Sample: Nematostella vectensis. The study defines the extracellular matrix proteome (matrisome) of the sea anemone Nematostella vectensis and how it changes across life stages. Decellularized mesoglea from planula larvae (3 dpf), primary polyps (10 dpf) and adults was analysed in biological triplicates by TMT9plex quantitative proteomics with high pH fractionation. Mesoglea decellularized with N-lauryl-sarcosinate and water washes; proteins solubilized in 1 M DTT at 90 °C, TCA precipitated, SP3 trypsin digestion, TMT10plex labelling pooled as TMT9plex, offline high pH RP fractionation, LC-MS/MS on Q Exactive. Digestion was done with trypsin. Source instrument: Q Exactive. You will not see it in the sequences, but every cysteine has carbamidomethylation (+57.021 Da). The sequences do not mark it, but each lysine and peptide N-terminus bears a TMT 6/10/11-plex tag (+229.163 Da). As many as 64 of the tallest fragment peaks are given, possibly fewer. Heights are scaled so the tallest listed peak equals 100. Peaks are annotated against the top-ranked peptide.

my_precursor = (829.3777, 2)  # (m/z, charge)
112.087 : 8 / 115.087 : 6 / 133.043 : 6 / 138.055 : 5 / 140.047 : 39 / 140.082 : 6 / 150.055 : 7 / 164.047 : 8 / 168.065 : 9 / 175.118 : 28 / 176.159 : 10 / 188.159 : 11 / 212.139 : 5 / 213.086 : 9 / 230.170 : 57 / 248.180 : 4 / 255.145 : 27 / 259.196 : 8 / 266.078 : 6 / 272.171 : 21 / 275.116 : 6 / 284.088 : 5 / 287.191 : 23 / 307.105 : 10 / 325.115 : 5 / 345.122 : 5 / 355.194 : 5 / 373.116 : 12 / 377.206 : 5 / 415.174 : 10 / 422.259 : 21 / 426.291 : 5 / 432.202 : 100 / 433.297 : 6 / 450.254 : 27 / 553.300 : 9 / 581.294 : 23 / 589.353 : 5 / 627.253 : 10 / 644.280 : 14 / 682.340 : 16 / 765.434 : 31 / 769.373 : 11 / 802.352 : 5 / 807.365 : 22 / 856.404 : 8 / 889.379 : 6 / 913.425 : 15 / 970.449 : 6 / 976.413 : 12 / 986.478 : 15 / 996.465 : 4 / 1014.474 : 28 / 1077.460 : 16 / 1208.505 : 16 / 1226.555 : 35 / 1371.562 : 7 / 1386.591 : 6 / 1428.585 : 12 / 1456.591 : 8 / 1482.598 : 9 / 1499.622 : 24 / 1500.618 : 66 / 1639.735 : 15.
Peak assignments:
112.09: immonium R-NH3
133.04: immonium C(cam)
175.12: y1
213.09: internal PD
230.17: cleaved tag
255.15: y2-NH3
259.20: a1
272.17: y2
287.19: b1
373.12: internal PDC
415.17: y3-NH3
422.26: a2
432.20: y3
450.25: b2
553.30: a3
581.29: b3
627.25: y5-NH3
644.28: y5
682.34: b4
769.37: b5
802.35: y7
856.40: b6
889.38: y8
913.43: b7
976.41: y9
986.48: a8
996.47: b8-H2O
1014.47: b8
1077.46: y10
1208.51: y11
1226.56: b10
1371.56: y12
1386.59: b11
First choice: GYMTSSGTPDCPR
Conf.: 99%
Could also be: none in contention
Calculated monoisotopic mass: 1656.7439 Da; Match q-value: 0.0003; Protein match: Large subunit GTPase 1 homolog (NEMVEDRAFT_v1g166699, A7S5J2); Position in protein: 499-511; Species: Nematostella vectensis; Residues whose order the peaks leave open: P9-D10